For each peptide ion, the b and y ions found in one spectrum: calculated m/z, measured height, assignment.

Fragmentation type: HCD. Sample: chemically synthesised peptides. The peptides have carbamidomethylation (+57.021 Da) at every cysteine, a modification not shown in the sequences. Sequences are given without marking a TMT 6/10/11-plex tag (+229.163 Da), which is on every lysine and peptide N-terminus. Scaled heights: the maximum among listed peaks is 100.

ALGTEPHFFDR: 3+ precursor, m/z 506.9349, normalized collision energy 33
175.119 : 34 "y1" / 290.146 : 3 "y2" / 301.207 : 11 "b1" / 361.174 : 57 "y5 2+" / 409.701 : 100 "y6 2+"
414.291 : 11 "b2" / 437.214 : 28 "y3" / 468.261 : 25 "b7 2+" / 471.313 : 19 "b3" / 541.795 : 4 "b8 2+"
553.257 : 2 "y9 2+" / 572.361 : 35 "b4" / 584.283 : 82 "y4" / 609.799 : 2 "y10 2+" / 615.329 : 1 "b9 2+"
672.843 : 7 "b10 2+" / 701.403 : 79 "b5" / 721.342 : 25 "y5" / 798.456 : 6 "b6" / 818.394 : 19 "y6"
1105.506 : 1 "y9"

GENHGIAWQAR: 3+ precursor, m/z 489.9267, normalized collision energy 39
175.119 : 21 "y1" / 246.156 : 7 "y2" / 287.192 : 4 "b1" / 334.172 : 73 "b4 2+" / 362.682 : 86 "b5 2+"
374.215 : 11 "y3" / 416.234 : 28 "b2" / 419.224 : 8 "b6 2+" / 454.743 : 8 "b7 2+" / 469.751 : 3 "y8 2+"
530.277 : 100 "b3" / 560.294 : 23 "y4" / 631.331 : 55 "y5" / 667.336 : 2 "b4" / 724.358 : 5 "b5"
744.415 : 17 "y6" / 801.437 : 35 "y7"

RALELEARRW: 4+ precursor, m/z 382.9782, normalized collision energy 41
193.639 : 38 "b1 2+" / 205.097 : 6 "y1" / 229.158 : 24 "b2 2+" / 285.700 : 31 "b3 2+" / 294.672 : 54 "y4 2+"
350.221 : 100 "b4 2+" / 359.193 : 3 "y5 2+" / 361.198 : 28 "y2" / 386.271 : 5 "b1" / 390.238 : 5 "b8 3+"
406.763 : 13 "b5 2+" / 415.735 : 15 "y6 2+" / 471.285 : 33 "b6 2+" / 480.257 : 12 "y7 2+" / 506.803 : 4 "b7 2+"
536.799 : 6 "y8 2+" / 570.393 : 8 "b3" / 572.317 : 25 "y9 2+" / 699.435 : 30 "b4" / 812.519 : 4 "b5"

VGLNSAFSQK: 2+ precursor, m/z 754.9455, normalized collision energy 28
329.239 : 100 "b1" / 376.276 : 59 "y1" / 386.260 : 36 "b2" / 499.344 : 50 "b3" / 504.334 : 28 "y2"
590.830 : 3 "y9 2+" / 591.366 : 53 "y3" / 613.387 : 37 "b4" / 700.419 : 26 "b5" / 738.435 : 49 "y4"
771.456 : 42 "b6" / 809.472 : 27 "y5" / 896.504 : 32 "y6" / 918.525 : 24 "b7" / 1005.557 : 10 "b8"
1010.547 : 38 "y7" / 1123.631 : 11 "y8" / 1133.615 : 14 "b9" / 1180.652 : 65 "y9"

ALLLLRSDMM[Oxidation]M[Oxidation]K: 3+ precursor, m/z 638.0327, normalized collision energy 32
301.207 : 11 "b1" / 335.677 : 2 "y3 2+" / 376.276 : 23 "y1" / 401.197 : 2 "y4 2+" / 414.291 : 11 "b2"
455.326 : 14 "b6 2+" / 523.311 : 7 "y2" / 527.375 : 14 "b3" / 556.355 : 100 "b8 2+" / 621.876 : 9 "b9 2+"
640.460 : 23 "b4" / 670.347 : 5 "y3" / 693.361 : 5 "y9 2+" / 695.393 : 5 "b10 2+" / 749.903 : 9 "y10 2+"
753.544 : 9 "b5" / 801.387 : 11 "y4" / 806.445 : 11 "y11 2+" / 1003.446 : 5 "y6"

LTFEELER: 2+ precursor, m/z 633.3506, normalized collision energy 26
175.119 : 100 "y1" / 304.162 : 3 "y2" / 343.254 : 40 "b1" / 417.246 : 49 "y3" / 444.302 : 12 "b2"
546.288 : 39 "y4" / 591.370 : 12 "b3" / 675.331 : 6 "y5" / 720.413 : 53 "b4" / 822.399 : 15 "y6"
849.456 : 82 "b5" / 923.447 : 48 "y7" / 962.540 : 38 "b6" / 1091.582 : 76 "b7"

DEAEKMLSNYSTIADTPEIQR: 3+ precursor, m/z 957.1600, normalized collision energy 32
175.119 : 43 "y1" / 345.197 : 22 "b1" / 416.262 : 24 "y3" / 474.240 : 17 "b2" / 516.292 : 15 "b5 2+"
581.813 : 40 "b6 2+" / 638.355 : 40 "b7 2+" / 642.357 : 30 "y5" / 674.319 : 12 "b4" / 681.871 : 30 "b8 2+"
738.892 : 59 "b9 2+" / 743.405 : 100 "y6" / 820.424 : 55 "b10 2+" / 858.432 : 20 "y7" / 863.940 : 45 "b11 2+"
914.464 : 55 "b12 2+" / 929.469 : 58 "y8" / 971.006 : 23 "b13 2+" / 1006.524 : 15 "b14 2+" / 1042.553 : 18 "y9"
1064.038 : 56 "b15 2+" / 1114.562 : 13 "b16 2+" / 1230.632 : 18 "y11"

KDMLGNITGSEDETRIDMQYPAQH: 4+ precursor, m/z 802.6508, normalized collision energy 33
156.077 : 100 "y1" / 284.135 : 6 "y2" / 294.218 : 1 "b1 2+" / 351.731 : 29 "b2 2+" / 355.172 : 4 "y3"
417.251 : 8 "b3 2+" / 452.225 : 25 "y4" / 473.793 : 9 "b4 2+" / 502.304 : 6 "b5 2+" / 559.326 : 34 "b6 2+"
587.428 : 4 "b1" / 615.289 : 4 "y5" / 615.868 : 23 "b7 2+" / 666.391 : 14 "b8 2+" / 680.327 : 4 "y11 2+"
694.902 : 6 "b9 2+" / 702.455 : 3 "b2" / 702.702 : 3 "b15 3+" / 738.418 : 5 "b10 2+" / 744.849 : 3 "y12 2+"
778.739 : 23 "b17 3+" / 822.419 : 9 "b18 3+" / 833.496 : 3 "b3" / 860.453 : 10 "b12 2+" / 865.105 : 49 "b19 3+"
874.388 : 3 "y7" / 919.459 : 25 "b20 3+" / 924.974 : 6 "b13 2+" / 938.910 : 3 "y16 2+" / 951.810 : 3 "b21 3+"
975.498 : 11 "b14 2+" / 989.415 : 3 "y8" / 1018.176 : 5 "b23 3+" / 1053.549 : 3 "b15 2+" / 1117.644 : 3 "b6"
1167.604 : 4 "b17 2+" / 1230.728 : 1 "b7" / 1233.125 : 4 "b18 2+" / 1297.154 : 10 "b19 2+" / 1378.685 : 6 "b20 2+"
1462.730 : 3 "b22 2+"

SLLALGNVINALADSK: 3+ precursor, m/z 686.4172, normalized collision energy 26
376.276 : 20 "y1" / 381.732 : 4 "y5 2+" / 463.308 : 31 "y2" / 474.272 : 4 "y7 2+" / 530.814 : 4 "y8 2+"
543.370 : 4 "b3" / 578.335 : 67 "y3" / 614.407 : 16 "b4" / 649.372 : 100 "y4" / 727.492 : 12 "b5"
762.456 : 39 "y5" / 784.513 : 8 "b6" / 833.493 : 14 "y6" / 898.556 : 33 "b7" / 947.536 : 33 "y7"
997.624 : 31 "b8" / 1060.620 : 8 "y8" / 1110.708 : 14 "b9" / 1224.751 : 4 "b10" / 1295.788 : 4 "b11"

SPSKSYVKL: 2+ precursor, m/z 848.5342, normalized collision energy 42
317.202 : 100 "b1" / 429.776 : 4 "b4 2+" / 473.292 : 21 "b5 2+" / 489.360 : 66 "y2" / 501.287 : 15 "b3"
554.824 : 11 "b6 2+" / 588.428 : 33 "y3" / 598.394 : 7 "y6 2+" / 690.437 : 55 "y8 2+" / 751.492 : 23 "y4"
782.987 : 18 "b8 2+" / 838.524 : 32 "y5" / 858.545 : 34 "b4" / 945.577 : 35 "b5" / 1108.640 : 39 "b6"
1195.781 : 6 "y6" / 1207.709 : 25 "b7" / 1379.866 : 38 "y8"